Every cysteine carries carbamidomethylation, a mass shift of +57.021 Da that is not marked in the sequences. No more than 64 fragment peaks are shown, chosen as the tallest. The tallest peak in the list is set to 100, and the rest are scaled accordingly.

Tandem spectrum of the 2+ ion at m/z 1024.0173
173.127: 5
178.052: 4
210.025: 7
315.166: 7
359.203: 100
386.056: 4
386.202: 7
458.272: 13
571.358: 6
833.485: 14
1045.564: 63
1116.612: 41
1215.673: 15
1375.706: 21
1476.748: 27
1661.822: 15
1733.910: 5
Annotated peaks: a2 173.127, b3 315.166, y3 359.203, b4 386.202, y4 458.272, y5 571.358, y7 833.485, y9 1045.564, y10 1116.612, y11 1215.673, y12 1375.706, y13 1476.748, y15 1661.822
Top candidate: SLNAGQTCVAPDYVLVPSR (99%)
Molecular formula: C88H143N25O29S
Cleavages seen: 11 of 18
Taxon: Pseudomonas aeruginosa
Neutral mass: 2046.020 Da
Residues the ladder does not order: S1-N3, G5-Q6, P11-D12, Y13-V14, P17-R19

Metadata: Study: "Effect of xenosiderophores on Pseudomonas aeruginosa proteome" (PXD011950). The analysed material came from Pseudomonas aeruginosa PAO1. Digestion enzyme: trypsin. Which instrument? Q Exactive.